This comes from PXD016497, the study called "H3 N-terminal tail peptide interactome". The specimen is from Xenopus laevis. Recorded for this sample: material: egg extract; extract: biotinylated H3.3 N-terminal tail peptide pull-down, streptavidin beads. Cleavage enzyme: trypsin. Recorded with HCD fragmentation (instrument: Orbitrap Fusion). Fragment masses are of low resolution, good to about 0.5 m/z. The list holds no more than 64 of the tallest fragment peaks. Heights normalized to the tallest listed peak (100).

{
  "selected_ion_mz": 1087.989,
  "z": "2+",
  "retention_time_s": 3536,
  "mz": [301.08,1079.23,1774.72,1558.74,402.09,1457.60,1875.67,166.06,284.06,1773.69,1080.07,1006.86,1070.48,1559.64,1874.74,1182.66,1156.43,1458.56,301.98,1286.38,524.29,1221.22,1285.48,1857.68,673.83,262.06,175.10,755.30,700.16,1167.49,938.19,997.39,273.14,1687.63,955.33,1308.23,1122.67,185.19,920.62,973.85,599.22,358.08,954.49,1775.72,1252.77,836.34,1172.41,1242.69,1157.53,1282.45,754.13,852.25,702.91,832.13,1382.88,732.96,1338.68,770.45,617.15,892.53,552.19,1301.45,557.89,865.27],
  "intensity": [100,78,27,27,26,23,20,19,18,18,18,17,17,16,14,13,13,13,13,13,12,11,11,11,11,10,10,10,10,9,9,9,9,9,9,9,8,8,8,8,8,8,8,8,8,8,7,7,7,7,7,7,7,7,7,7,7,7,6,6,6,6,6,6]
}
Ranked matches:
  YHTSQTGDEMASLTEYVSR, almost certain
Chemical formula: C91H139N25O35S
Peak annotations: y(1) at 175.10; y(2) at 262.06; a(2) at 273.14; b(2)-NH3 at 284.06; b(2) at 301.08; b(3) at 402.09; y(4) at 524.29; b(5)-H2O at 599.22; b(5) at 617.15; b(6)-H2O at 700.16; y(6) at 754.13; y(8) at 954.49; y(18)-H2O++ at 997.39; y(18)++ at 1006.86; precursor-H2O++ at 1079.23; y(10) at 1156.43; y(10) isotope at 1157.53; y(11) at 1285.48; y(13) at 1457.60; y(13) isotope at 1458.56; y(14) at 1558.74; y(14) isotope at 1559.64; y(16) at 1773.69; y(17)-NH3 at 1857.68; y(17) at 1874.74